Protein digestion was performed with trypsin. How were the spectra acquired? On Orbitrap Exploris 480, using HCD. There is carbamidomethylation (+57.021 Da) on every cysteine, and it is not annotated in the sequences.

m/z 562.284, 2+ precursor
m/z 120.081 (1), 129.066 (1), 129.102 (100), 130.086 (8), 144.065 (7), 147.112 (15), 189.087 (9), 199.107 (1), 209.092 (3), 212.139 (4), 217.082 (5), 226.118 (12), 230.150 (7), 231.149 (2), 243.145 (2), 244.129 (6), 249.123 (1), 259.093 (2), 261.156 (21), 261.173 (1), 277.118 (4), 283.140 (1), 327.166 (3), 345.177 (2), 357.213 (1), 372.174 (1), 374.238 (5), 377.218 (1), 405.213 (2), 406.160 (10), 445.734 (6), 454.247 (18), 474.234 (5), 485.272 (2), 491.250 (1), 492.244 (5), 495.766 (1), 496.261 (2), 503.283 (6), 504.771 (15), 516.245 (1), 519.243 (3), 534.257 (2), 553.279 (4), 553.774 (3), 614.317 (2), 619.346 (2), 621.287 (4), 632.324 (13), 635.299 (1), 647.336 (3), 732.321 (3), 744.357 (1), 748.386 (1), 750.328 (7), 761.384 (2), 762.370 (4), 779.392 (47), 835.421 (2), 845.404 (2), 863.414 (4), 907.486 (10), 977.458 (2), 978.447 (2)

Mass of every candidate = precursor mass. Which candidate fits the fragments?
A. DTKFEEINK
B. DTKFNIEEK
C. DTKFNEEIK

Choice A, DTKFEEINK. Count the b and y ions that match: 16 for A, 10 for B and 10 for C.

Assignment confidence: 99%
Interpreted peaks: 147.112 is y_1, 261.156 is y_2, 374.238 is y_3, 503.283 is y_4, 632.324 is y_5, 779.392 is y_6, 907.486 is y_7, 454.247 is y_7^2, 504.771 is y_8^2, 217.082 is b_2, 345.177 is b_3, 492.244 is b_4, 621.287 is b_5, 750.328 is b_6, 863.414 is b_7, 977.458 is b_8, 129.102 is y_1-18, 130.086 is y_1-17, 243.145 is y_2-18, 244.129 is y_2-17, 357.213 is y_3-17, 485.272 is y_4-18, 614.317 is y_5-18, 761.384 is y_6-18, 762.370 is y_6-17, 445.734 is y_7-17^2, 495.766 is y_8-18^2, 496.261 is y_8-17^2, 327.166 is b_3-18, 474.234 is b_4-18, 732.321 is b_6-18, 845.404 is b_7-18, 189.087 is a_2, 835.421 is a_7, 553.279 is p-18^2, 553.774 is p-17^2, 212.139 is int(TK-18), 230.150 is int(TK), 249.123 is int(FE-28), 259.093 is int(EE), 277.118 is int(FE), 372.174 is int(EEI), 377.218 is int(TKF), 405.213 is int(KFE), 406.160 is int(FEE), 519.243 is int(FEEI), 534.257 is int(KFEE), 120.081 is immonium F